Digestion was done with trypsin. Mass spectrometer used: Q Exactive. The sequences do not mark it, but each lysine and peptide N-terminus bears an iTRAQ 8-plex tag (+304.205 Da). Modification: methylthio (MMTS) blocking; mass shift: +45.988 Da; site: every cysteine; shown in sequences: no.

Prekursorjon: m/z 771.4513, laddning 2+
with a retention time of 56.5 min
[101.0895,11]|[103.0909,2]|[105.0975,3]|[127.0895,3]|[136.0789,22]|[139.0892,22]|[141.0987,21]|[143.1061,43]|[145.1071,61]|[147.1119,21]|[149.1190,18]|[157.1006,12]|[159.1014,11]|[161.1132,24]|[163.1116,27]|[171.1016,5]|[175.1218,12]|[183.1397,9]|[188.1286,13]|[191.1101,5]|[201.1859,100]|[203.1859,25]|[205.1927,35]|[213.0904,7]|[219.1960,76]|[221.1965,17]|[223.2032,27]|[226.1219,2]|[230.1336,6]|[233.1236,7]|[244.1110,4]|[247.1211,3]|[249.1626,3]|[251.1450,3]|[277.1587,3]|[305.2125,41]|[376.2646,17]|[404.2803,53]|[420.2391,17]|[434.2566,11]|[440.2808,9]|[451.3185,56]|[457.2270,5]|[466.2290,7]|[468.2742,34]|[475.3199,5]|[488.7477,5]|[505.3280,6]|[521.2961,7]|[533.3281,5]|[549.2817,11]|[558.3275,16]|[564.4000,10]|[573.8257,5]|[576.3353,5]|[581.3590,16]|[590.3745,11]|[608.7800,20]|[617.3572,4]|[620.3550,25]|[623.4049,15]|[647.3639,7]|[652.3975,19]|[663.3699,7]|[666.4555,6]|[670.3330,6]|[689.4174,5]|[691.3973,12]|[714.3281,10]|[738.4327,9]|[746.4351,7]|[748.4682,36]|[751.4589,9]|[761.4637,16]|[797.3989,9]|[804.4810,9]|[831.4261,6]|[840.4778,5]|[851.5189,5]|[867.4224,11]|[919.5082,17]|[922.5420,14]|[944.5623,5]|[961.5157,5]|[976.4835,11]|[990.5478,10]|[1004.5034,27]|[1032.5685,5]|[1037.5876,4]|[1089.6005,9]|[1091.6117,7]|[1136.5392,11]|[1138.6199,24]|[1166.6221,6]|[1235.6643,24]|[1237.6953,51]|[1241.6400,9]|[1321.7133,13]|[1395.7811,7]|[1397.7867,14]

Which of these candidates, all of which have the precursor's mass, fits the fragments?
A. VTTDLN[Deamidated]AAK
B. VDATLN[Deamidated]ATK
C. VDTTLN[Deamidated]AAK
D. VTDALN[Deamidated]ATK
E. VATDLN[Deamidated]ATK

Best fit: D
Count of matched b and y ions: 5 for A, 10 for B, 5 for C, 14 for D and 11 for E.

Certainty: very high
Marked peaks: y1 451.32, y3 623.40, y4 738.43, y5 851.52, y6 922.54, y7 1037.59, y8 1138.62, b1 404.28, b2 505.33, b3 620.36, b4 691.40, b5 804.48, b6 919.51, b7 990.55, intact tag 305.21